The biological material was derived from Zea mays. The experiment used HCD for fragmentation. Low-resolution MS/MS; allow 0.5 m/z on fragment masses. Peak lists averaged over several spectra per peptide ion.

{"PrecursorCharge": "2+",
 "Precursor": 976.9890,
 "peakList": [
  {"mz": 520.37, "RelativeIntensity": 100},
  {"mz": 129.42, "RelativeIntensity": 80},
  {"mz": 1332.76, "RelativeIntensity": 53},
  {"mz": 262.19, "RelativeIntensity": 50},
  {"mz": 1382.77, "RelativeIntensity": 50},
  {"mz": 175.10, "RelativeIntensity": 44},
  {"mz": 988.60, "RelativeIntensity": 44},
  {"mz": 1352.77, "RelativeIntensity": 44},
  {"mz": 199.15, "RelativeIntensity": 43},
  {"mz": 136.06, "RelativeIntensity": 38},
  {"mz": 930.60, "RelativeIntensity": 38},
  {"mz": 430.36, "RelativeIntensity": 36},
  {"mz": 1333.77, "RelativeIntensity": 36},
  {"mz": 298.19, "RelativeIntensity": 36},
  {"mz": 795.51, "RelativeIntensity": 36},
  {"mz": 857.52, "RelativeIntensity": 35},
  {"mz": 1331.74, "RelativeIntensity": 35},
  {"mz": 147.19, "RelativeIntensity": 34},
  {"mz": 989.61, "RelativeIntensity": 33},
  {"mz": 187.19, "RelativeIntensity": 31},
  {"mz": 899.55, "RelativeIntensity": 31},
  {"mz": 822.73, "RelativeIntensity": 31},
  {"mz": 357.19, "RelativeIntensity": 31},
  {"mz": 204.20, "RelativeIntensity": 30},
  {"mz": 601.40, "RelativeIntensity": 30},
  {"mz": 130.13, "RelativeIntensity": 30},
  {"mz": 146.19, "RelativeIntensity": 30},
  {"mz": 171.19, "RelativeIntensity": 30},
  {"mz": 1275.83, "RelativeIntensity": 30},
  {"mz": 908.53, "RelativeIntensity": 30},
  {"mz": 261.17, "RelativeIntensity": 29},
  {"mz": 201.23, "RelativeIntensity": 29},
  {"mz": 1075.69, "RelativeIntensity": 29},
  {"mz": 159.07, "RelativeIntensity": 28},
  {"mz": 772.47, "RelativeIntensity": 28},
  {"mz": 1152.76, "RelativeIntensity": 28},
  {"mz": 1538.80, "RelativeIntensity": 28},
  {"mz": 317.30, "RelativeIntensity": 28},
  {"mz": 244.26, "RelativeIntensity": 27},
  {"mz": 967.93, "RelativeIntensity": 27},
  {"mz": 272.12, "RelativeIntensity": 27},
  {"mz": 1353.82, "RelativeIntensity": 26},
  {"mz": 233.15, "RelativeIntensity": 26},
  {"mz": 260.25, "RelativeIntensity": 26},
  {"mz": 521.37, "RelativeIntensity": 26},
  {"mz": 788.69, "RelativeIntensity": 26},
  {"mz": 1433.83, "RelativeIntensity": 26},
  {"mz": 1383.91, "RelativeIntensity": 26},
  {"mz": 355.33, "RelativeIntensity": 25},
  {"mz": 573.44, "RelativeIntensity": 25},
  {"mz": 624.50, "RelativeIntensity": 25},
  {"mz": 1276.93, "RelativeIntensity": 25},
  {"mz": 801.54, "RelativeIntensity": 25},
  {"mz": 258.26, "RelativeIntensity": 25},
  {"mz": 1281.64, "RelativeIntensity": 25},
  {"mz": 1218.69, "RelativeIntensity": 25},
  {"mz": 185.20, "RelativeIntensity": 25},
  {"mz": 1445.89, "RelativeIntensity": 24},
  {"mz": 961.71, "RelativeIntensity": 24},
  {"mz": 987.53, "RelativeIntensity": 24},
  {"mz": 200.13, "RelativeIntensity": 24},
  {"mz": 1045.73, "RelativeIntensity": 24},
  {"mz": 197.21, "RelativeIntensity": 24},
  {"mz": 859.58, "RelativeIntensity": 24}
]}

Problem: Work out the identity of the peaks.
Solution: [(147.19, "y_1"), (260.25, "y_2"), (520.37, "y_4"), (795.51, "y_7"), (908.53, "y_8"), (1152.76, "y_10"), (1281.64, "y_11"), (1352.77, "y_12"), (357.19, "b_3"), (601.40, "b_5"), (801.54, "b_7"), (930.60, "b_8"), (1433.83, "b_13"), (130.13, "y_1-NH3"), (573.44, "a_5"), (967.93, "precursor-H2O²⁺"), (136.06, "Imm-Y"), (521.37, "y_4 isotope"), (1353.82, "y_12 isotope")]

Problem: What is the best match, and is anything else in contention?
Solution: KLDMLAEEDLGSMPYLK, secure

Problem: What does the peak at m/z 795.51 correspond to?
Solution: The peak at m/z 795.51 belongs to y_7, i.e. the last 7 residues (GSMPYLK), charge 1+.

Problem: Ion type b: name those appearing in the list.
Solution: b3, b5, b7, b8 and b13.

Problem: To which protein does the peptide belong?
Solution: Indolin-2-one monooxygenase (CYP71C2, Q43255), residues 373 to 389.

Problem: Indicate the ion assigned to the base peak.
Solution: Peak m/z 520.37 -> y_4: the last 4 residues (PYLK), charge 1+.